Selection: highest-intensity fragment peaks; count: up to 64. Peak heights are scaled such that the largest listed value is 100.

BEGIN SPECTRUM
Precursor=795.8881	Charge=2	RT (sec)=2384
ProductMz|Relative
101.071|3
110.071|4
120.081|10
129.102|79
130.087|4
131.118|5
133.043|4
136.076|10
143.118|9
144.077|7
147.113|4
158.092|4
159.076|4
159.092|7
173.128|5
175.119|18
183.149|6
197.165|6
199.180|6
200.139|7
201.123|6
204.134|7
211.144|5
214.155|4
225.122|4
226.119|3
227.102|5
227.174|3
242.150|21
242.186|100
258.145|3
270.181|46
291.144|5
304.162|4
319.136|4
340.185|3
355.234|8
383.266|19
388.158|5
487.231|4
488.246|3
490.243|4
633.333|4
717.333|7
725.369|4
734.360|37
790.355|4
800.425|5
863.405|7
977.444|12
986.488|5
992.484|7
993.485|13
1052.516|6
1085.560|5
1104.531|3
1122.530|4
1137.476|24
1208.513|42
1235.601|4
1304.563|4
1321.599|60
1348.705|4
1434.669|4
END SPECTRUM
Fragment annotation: {"175.119": "y1 +R", "304.162": "y2 +E", "490.243": "y3 +W", "734.360": "y5 +PF", "863.405": "y6 +E", "977.444": "y7 +N", "1137.476": "y8 +C(cam)", "1208.513": "y9 +A", "1321.599": "y10 +L", "1434.669": "y11 +I", "270.181": "b2 +(cam)-VI", "383.266": "b3 +L", "158.092": "y1-17", "717.333": "y5-17", "1304.563": "y10-17", "129.102": "a1", "242.186": "a2", "199.180": "internal IL-28", "227.102": "internal EP", "227.174": "internal IL", "120.081": "F immonium", "133.043": "C(cam) immonium", "159.092": "W immonium"}
Interpretation: (cam)-VILAC(cam)NEPFWER (leaning)
Precursor neutral mass: 1589.762 Da

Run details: Species sampled: Equus caballus. Experimental condition: material: embryo (conceptus). Protein cleavage by trypsin. Tandem mass spectra were obtained on Q Exactive HF by means of HCD fragmentation.